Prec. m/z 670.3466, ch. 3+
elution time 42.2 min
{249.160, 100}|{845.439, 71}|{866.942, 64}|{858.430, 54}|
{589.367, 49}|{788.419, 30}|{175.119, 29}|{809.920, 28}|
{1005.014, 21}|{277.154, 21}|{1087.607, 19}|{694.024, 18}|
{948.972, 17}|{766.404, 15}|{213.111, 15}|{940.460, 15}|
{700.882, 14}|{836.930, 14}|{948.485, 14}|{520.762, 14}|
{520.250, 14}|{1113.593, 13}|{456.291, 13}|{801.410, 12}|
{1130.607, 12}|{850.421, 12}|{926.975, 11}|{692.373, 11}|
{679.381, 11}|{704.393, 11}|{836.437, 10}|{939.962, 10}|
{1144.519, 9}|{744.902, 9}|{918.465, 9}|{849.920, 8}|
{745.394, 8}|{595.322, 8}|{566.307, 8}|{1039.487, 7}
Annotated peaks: {"175.119": "y1", "249.160": "a2", "277.154": "b2", "589.367": "y5", "692.373": "y12-NH3++", "700.882": "y12++", "704.393": "y6", "766.404": "y13++", "801.410": "y14-NH3++", "809.920": "y14++", "858.430": "y15-NH3++", "866.942": "y15++", "939.962": "y16-NH3++", "940.460": "y16-NH3++ 13C", "1005.014": "prec++", "1113.593": "y10-NH3", "1130.607": "y10"}
Best candidate: LYNSMNRPGTK[+43.0058]DSTLIR
Reliability: fair

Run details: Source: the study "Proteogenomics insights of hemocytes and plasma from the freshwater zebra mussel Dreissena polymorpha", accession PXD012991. The sample was prepared from Dreissena polymorpha. Proteins were cut into peptides with trypsin. Run on Q Exactive.